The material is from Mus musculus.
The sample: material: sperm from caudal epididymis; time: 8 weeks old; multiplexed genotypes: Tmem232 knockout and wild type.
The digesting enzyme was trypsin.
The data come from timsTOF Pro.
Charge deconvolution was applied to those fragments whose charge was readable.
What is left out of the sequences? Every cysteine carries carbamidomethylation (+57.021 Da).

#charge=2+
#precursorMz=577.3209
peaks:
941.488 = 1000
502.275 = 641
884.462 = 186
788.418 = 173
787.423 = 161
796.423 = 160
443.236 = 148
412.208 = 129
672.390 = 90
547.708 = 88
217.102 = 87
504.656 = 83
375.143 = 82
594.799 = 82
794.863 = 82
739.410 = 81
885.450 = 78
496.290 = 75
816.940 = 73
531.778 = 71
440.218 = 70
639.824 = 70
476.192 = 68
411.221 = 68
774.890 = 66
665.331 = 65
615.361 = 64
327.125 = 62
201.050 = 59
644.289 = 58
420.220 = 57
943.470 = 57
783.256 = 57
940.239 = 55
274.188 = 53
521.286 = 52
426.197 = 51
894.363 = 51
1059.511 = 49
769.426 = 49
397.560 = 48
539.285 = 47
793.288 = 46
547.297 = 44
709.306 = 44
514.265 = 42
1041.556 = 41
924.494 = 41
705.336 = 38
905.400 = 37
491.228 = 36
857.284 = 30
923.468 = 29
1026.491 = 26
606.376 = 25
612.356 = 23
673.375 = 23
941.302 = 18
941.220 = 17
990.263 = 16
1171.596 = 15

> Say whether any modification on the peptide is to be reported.
No modification to report.

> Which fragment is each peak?
502.275 = y4+, 615.361 = y5+, 672.390 = y6+, 787.423 = y7+, 884.462 = y8+, 941.488 = y9+, 539.285 = b6+, 923.468 = y9-H2O+

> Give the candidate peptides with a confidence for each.
LVGPDGIPVMR, firm, 99%

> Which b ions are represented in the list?
b6.